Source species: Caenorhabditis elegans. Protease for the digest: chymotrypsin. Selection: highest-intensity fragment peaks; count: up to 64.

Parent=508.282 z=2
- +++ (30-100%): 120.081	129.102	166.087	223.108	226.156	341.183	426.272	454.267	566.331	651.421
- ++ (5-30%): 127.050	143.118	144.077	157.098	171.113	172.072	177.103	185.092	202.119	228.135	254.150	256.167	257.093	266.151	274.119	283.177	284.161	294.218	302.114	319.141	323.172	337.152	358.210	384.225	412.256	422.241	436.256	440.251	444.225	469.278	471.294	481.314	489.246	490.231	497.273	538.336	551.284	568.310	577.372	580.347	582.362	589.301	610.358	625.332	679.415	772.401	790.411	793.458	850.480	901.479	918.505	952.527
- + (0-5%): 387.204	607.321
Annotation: 166.087 -> y1; 223.108 -> y2; 337.152 -> y3; 790.411 -> y8; 918.505 -> y9; 226.156 -> b2; 566.331 -> b6; 679.415 -> b7; 793.458 -> b8; 850.480 -> b9; 319.141 -> y3-H2O; 490.231 -> y5-NH3; 589.301 -> y6-NH3; 772.401 -> y8-H2O; 901.479 -> y9-NH3; 538.336 -> a6; 651.421 -> a7; 266.151 -> int(PSV-H2O); 284.161 -> int(PSV); 341.183 -> int(PSVG); 384.225 -> int(VGIN); 412.256 -> int(KPSV); 454.267 -> int(PSVGI); 568.310 -> int(PSVGIN); 120.081 -> Imm-F
Proposed peptide: PKPSVGINGF, 0.99
Mods: none; Molecular formula: C47H74N12O13; Intensity explained: 58%; Bond coverage: 6 of 9; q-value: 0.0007; Stretches of unproven order: P3-G6